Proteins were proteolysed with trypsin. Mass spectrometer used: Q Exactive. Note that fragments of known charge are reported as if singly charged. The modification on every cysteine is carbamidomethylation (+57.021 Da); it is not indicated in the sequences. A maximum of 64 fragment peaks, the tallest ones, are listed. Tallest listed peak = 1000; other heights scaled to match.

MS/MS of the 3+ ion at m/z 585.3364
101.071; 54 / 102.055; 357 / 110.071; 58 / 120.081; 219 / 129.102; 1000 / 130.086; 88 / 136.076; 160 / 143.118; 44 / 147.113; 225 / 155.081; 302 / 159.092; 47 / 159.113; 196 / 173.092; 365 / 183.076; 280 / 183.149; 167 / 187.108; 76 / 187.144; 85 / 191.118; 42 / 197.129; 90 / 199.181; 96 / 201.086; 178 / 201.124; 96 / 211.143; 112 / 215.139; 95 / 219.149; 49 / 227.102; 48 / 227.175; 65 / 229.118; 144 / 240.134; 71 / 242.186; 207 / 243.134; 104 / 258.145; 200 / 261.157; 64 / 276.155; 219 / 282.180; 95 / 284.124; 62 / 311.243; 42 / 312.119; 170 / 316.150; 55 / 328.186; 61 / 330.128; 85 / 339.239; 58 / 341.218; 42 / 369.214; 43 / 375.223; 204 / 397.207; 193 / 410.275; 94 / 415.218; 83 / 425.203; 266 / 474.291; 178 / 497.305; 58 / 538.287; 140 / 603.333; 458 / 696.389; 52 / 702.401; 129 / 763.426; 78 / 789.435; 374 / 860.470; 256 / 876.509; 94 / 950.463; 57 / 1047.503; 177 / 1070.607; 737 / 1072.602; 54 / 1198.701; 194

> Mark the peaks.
{"a1": 102.055, "y1-H2O": 129.102, "y1-NH3": 130.086, "y1": 147.113, "int. SV-CO": 159.113, "a2": 173.092, "b2-H2O": 183.076, "int. PL-CO": 183.149, "int. SV": 187.108, "int. IL-CO": 199.181, "b2": 201.086, "int. VE-CO": 201.124, "int. PL": 211.143, "int. EI-CO": 215.139, "int. IL": 227.175, "int. VE": 229.118, "int. LK": 242.186, "int. EI": 243.134, "y2-H2O": 258.145, "y2": 276.155, "int. PLA": 282.180, "b3-H2O": 312.119, "int. SVE": 316.150, "int. VEV": 328.186, "b3": 330.128, "int. LKP": 339.239, "int. PLAS": 369.214, "y3": 375.223, "int. KPLA": 410.275, "int. SVEV": 415.218, "b4-H2O": 425.203, "y4": 474.291, "b5-H2O": 538.287, "y5": 603.333, "y6": 702.401, "b7-H2O": 763.426, "y7": 789.435, "y8": 860.470, "b8-H2O": 876.509, "y10": 1070.607, "y11": 1198.701}

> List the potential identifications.
EAEILKPLASVEVVEK
Probability correct: 0.99
Also possible: none

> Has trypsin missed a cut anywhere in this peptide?
It has none.

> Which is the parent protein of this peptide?
Titin isoform X1 (ttn.2, A0AC58GHF7), residues 10034 to 10049; it is shared, with other genes numbering 1.

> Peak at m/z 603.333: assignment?
The peak at m/z 603.333 is the ion y5, which here means the last 5 residues (EVVEK), charge 1+.

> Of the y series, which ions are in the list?
y1, y2, y3, y4, y5, y6, y7, y8, y10 and y11.